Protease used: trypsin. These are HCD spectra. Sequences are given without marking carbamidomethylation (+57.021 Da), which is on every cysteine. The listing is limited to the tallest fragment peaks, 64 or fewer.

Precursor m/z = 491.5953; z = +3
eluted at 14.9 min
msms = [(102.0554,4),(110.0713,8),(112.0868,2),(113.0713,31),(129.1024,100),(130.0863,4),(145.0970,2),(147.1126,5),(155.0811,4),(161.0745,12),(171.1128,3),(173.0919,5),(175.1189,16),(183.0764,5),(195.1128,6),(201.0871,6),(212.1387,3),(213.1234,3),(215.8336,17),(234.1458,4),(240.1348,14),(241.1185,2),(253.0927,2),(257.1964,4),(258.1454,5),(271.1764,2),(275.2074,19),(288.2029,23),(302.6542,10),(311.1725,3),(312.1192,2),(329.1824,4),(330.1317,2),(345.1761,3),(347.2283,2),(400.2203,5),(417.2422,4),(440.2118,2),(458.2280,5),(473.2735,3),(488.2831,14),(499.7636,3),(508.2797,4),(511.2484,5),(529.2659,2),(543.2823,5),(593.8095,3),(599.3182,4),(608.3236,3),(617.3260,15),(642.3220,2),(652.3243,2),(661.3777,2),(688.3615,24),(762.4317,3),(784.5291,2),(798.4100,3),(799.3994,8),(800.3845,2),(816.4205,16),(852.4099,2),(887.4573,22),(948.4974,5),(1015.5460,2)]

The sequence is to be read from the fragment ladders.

A neutral mass of 1471.764 Da follows from the precursor at m/z 491.5953 with charge 3+.

y series, C-terminal residue first, counted from water plus a proton (19.018):
y1 175.1189: +156.1011 = R
y2 288.2029: +113.0840 = L/I
y3 417.2422: +129.0393 = E
y4 488.2831: +71.0409 = A
y5 617.3260: +129.0429 = E
y6 688.3615: +71.0355 = A
y7 816.4205: +128.0590 = Q
y8 887.4573: +71.0368 = A
y9 1015.5460: +128.0887 = K
From the final y ion to the full peptide (MH+): 457.23 = residues not identified by this step

b ladder (N-terminus first), start = proton (1.007):
b2 258.1454: +257.1381 = a gap, perhaps E + K, or R + T
b3 329.1824: +71.0370 = A
b4 458.2280: +129.0456 = E

Putting the steps together: {257.1381}AEKAQAEAELR. This is not a full sequence. Mass does not tell L from I, so L stands for either.

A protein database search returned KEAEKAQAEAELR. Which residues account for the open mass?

KE accounts for the 257.1381 gap (calc. 257.138).
The whole peptide comes to 1471.763 Da, against 1471.764 measured.

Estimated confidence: 99%
Fragment ions: 102.0554 -> immonium E, 112.0868 -> immonium R-NH3, 175.1189 -> y1, 240.1348 -> b2-H2O, 241.1185 -> b2-NH3, 258.1454 -> b2, 271.1764 -> y2-NH3, 288.2029 -> y2, 311.1725 -> b3-H2O, 312.1192 -> int. EAE-H2O, 329.1824 -> b3, 330.1317 -> int. EAE, 400.2203 -> y3-NH3, 417.2422 -> y3, 440.2118 -> b4-H2O, 458.2280 -> b4, 488.2831 -> y4, 499.7636 -> y9-NH3 2+, 508.2797 -> y9 2+, 599.3182 -> y5-H2O, 608.3236 -> y11 2+, 617.3260 -> y5, 688.3615 -> y6, 798.4100 -> y7-H2O, 799.3994 -> y7-NH3, 816.4205 -> y7, 887.4573 -> y8, 1015.5460 -> y9